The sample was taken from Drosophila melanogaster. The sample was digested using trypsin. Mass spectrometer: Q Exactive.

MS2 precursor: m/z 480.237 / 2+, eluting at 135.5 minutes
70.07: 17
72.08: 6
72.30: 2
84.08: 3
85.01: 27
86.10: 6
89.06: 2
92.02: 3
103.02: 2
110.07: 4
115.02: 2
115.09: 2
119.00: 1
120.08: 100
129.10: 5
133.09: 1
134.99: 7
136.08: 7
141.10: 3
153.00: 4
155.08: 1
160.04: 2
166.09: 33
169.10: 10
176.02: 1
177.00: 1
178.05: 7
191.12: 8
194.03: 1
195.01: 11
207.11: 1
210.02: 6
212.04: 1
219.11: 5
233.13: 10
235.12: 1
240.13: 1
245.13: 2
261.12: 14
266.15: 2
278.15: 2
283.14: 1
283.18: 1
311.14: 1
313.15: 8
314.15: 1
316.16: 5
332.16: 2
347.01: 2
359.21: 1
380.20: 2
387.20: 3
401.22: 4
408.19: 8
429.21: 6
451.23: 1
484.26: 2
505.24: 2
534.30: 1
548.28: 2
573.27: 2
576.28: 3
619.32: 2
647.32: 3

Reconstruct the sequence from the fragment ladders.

Precursor: m/z 480.237; charge: 2+; neutral mass: 958.459 Da.

Start at 19.018 (water plus a proton) and follow the y series from the C-terminus:
y1 166.09: +147.07 = F
y2 313.15: +147.06 = F
y4 573.27: +260.12 = possibly L/I + M(+15.99), or P + Y (order not shown)
Gap between the last y ion and the whole peptide (MH+): 386.20 = a stretch that the mass alone does not identify

b series (read from the N-terminus; start 1.007, a proton):
b2 219.11: +218.10 = possibly A + F (order not shown)
b3 316.16: +97.05 = P
b4 387.20: +71.04 = A
b5 484.26: +97.06 = P
b6 647.32: +163.06 = Y
MH+ less water exceeds the last b ion by 294.14, corresponding to a gap consistent with F + F

Together the steps give <gap 218.10>PAPYFF, with each open stretch written as its mass.

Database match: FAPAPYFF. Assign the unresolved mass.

FA accounts for the 218.10 gap (calc. 218.106).
Peptide mass: 958.459 Da (calculated).

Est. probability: 0.98
Annotated peaks:
immonium P 70.07
immonium F 120.08
immonium Y 136.08
internal AP-CO 141.10
y1 166.09
internal AP 169.10
a2 191.12
b2 219.11
internal PY-CO 233.13
internal APA 240.13
internal PY 261.12
internal PAP 266.15
internal YF-CO 283.14
internal YF 311.14
y2 313.15
b3 316.16
internal APY 332.16
a4 359.21
b4 387.20
internal PYF 408.19
internal PAPY 429.21
b5 484.26
y4 573.27
internal PAPYF 576.28
a6 619.32
b6 647.32